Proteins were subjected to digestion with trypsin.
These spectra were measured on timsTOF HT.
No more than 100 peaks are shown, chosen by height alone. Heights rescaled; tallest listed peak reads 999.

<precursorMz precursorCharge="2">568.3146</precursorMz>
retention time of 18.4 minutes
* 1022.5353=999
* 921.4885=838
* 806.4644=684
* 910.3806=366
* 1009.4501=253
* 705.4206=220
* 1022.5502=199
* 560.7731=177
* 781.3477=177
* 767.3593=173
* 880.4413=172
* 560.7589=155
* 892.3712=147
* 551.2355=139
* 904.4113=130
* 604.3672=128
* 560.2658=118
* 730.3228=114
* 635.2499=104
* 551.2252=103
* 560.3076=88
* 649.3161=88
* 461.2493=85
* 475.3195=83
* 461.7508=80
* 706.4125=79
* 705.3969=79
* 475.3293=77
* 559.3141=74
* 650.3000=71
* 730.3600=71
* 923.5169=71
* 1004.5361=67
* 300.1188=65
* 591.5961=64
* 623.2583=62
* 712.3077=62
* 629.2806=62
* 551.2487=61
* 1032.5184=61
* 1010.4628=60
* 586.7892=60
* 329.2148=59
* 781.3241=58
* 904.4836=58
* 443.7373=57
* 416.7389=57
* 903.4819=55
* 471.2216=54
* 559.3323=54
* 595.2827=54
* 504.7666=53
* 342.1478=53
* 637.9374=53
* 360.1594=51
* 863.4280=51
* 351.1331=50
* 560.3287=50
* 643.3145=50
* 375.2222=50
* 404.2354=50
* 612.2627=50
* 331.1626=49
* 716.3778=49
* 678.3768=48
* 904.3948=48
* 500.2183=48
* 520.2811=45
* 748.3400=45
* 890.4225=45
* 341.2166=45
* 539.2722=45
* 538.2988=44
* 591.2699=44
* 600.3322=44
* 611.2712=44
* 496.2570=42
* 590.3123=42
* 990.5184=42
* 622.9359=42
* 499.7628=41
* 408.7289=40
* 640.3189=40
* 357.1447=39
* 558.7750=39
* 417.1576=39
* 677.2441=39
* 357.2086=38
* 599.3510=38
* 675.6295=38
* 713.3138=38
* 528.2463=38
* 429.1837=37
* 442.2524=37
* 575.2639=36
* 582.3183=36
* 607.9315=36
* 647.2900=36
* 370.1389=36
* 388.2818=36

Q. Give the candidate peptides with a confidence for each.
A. ITDTTESIKK (prob. 99%)

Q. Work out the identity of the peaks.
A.
* 475.3195 = y4
* 604.3672 = y5
* 705.4206 = y6
* 806.4644 = y7
* 921.4885 = y8
* 461.2493 = y8++
* 1022.5353 = y9
* 748.3400 = b7
* 903.4819 = y8-H2O
* 1004.5361 = y9-H2O
* 730.3228 = b7-H2O
* 559.3141 = precursor-H2O++
* 461.7508 = y8++ 13C
* 904.4836 = y8-H2O 13C

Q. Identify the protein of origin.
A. Lysine--tRNA ligase (lysS, A0A3M7L707), residues 32 to 41.

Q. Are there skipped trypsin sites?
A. The missed-cleavage count is 1, with no cut after K9.